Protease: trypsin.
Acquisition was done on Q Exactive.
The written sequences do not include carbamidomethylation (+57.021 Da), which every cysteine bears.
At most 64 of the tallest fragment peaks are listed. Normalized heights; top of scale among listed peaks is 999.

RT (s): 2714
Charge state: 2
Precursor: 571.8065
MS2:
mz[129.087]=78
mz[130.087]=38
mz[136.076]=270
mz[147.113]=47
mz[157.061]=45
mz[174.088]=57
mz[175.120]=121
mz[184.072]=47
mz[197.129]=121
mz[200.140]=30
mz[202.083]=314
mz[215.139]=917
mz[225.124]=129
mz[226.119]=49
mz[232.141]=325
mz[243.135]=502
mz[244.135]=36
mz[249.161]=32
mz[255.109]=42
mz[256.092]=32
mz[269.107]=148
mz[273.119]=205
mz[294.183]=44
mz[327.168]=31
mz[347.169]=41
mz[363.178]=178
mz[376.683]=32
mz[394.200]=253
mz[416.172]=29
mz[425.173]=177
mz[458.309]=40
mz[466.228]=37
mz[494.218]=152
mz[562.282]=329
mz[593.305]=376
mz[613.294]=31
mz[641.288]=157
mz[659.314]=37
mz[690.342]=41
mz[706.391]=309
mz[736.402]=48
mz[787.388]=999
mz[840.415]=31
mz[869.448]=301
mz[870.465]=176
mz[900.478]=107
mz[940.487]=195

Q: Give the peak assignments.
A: 147.113 is y(1) +K; 294.183 is y(2) +F; 562.282 is y(4) +HM; 690.342 is y(5) +Q; 787.388 is y(6) +P; 394.200 is y(6)++; 900.478 is y(7) +I; 243.135 is b(2) +EL; 130.087 is y(1)-NH3; 225.124 is b(2)-H2O; 215.139 is a(2); 226.119 is internal-PQ; 269.107 is internal-HM; 363.178 is internal-PQH; 494.218 is internal-PQHM; 641.288 is internal-PQHMF

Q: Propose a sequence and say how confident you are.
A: ELIPQHMFK (confidence 0.99)
Probably co-isolated: NSAYIFVDGR [z=2] - 175.120 is y(1); 202.083 is b(2); 232.141 is y(2); 273.119 is b(3); 347.169 is y(3); 593.305 is y(5); 706.391 is y(6); 869.448 is y(7); 940.487 is y(8)